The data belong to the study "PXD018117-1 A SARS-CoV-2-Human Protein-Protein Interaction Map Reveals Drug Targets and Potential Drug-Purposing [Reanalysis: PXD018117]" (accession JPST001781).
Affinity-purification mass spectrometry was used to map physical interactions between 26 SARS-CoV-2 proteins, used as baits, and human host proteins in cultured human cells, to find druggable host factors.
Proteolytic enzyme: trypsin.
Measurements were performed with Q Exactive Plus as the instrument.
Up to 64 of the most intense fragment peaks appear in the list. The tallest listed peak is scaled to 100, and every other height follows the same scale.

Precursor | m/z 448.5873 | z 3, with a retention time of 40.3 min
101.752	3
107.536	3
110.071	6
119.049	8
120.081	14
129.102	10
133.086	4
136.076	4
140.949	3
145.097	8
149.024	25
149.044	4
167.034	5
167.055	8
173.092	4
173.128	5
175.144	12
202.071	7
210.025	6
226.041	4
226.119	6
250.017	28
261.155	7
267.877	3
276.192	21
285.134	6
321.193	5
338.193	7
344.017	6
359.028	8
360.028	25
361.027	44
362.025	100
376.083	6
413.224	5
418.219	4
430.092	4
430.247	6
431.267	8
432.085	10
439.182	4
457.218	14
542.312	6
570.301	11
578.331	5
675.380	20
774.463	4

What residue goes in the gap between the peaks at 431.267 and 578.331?
A difference of 147.064 is observed; it matches phenylalanine (F), residue mass 147.068.

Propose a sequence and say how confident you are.
1. TAFHLVPFGLNK - 99%

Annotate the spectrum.
immonium H 110.071, immonium F 120.081, y1-H2O 129.102, a2 145.097, b2 173.092, y2 261.155, y6++ 338.193, y4 431.267, b4 457.218, b10++ 542.312, b5 570.301, y5 578.331, y6 675.380, y7 774.463

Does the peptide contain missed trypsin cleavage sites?
There are none.

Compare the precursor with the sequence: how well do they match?
The theoretical value, m/z 448.5872, yields a relative error of +0.2 ppm.

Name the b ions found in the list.
b2, b4, b5 and b10.